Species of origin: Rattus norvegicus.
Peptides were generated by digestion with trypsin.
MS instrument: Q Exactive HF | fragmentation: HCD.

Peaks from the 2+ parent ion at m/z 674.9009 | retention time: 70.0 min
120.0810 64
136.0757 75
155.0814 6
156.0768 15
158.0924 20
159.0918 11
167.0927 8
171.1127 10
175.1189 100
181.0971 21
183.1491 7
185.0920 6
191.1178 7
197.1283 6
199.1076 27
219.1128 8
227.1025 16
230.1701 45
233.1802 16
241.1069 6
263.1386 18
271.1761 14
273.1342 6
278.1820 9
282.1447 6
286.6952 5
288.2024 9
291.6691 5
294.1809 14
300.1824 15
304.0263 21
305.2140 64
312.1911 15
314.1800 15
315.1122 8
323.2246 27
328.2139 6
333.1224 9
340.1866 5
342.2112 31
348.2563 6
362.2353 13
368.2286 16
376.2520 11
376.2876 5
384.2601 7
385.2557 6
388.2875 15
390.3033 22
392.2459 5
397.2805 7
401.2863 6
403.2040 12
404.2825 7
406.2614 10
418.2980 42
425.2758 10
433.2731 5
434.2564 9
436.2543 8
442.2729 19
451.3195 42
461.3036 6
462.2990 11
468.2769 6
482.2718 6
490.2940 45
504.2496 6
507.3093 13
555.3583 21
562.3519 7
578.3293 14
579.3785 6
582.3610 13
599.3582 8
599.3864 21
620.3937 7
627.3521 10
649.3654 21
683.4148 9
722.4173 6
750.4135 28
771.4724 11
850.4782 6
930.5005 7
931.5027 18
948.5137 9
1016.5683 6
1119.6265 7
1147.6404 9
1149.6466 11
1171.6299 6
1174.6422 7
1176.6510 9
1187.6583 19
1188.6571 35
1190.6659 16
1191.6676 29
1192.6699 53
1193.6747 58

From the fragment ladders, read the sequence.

At charge 2+, a precursor m/z of 674.9009 gives a neutral mass of 1347.787 Da.

y series (read from the C-terminus; start 19.018, water plus a proton):
y1 175.1189: +156.1011 = R
y2 288.2024: +113.0835 = L/I
y3 401.2863: +113.0839 = L/I
y5 599.3864: +198.1001 = maybe P + T; order not shown
y7 771.4724: +172.0860 = maybe A + T; order not shown
y8 931.5027: +160.0303 = C(+57.02)
How far from the last y ion to MH+? 417.29 = L/I with the terminal +304.21

The b ions, taken from the N-terminus, build up from a proton (1.007):
b1 418.2980: +417.2907 = L/I with the terminal +304.21
b2 578.3293: +160.0313 = C(+57.02)
b3 649.3654: +71.0361 = A
b4 750.4135: +101.0481 = T
b6 948.5137: +198.1002 = maybe P + T; order not shown
Delta (MH+ - H2O - last b): 382.27 = a gap, not read here

These singly charged ions give only part of the sequence: (+304.21)-LC(+57.02)AT(198.1002 Da)LLR. Any L could be I.

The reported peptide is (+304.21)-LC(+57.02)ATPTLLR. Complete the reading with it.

198.1002: PT, 198.100 by calculation
The whole peptide comes to 1347.787 Da, against 1347.787 measured.

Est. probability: 0.99
Annotated peaks: 175.1189 y(1), 288.2024 y(2), 401.2863 y(3), 599.3864 y(5), 771.4724 y(7), 931.5027 y(8), 418.2980 b(1), 578.3293 b(2), 649.3654 b(3), 750.4135 b(4), 948.5137 b(6), 158.0924 y(1)-17, 271.1761 y(2)-17, 384.2601 y(3)-17, 582.3610 y(5)-17, 683.4148 y(6)-17, 342.2112 y(6)-17^2+, 930.5005 b(6)-18, 390.3033 a(1), 722.4173 a(4), 294.1809 internal PTL-18, 312.1911 internal PTL, 315.1122 internal C(+57.02)AT-18, 333.1224 internal C(+57.02)AT, 425.2758 internal PTLL, 305.2140 cleaved tag